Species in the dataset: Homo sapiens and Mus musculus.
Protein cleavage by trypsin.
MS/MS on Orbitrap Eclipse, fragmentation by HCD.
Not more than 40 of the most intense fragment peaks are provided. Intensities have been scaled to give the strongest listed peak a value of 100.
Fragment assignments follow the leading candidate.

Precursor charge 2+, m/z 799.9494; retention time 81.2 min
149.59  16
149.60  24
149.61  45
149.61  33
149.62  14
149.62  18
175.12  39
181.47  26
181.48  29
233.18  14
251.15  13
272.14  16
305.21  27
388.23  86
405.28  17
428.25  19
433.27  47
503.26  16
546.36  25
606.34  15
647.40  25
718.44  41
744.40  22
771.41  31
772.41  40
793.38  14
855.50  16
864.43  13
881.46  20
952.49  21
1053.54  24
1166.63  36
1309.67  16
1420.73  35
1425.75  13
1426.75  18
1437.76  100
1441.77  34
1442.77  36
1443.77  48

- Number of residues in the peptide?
  11 residues in total.

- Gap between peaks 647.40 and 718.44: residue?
  The gap equals 71.04 and corresponds to alanine (A), which has a residue mass of 71.04.

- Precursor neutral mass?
  Evaluating 2 × (m/z − 1.00728) gives 1597.884 Da.

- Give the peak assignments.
  y(3) at 388.23, b(1) at 433.27, b(4) at 718.44, y(1) at 175.12, y(10) at 1166.63, intact tag at 305.21, b(2) at 546.36, b(3) at 647.40, y(9) at 1053.54, y(6) at 744.40, y(8) at 952.49, y(7) at 881.46, b(5)^2+ at 428.25, a(1) at 405.28, b(5) at 855.50, y(2)-NH3 at 272.14, y(4) at 503.26, b(8)^2+ at 606.34, int. HL at 251.15, y(7)-NH3 at 864.43

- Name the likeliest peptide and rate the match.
  #1 (+304.21)-QLTAHLQDVNR (99%)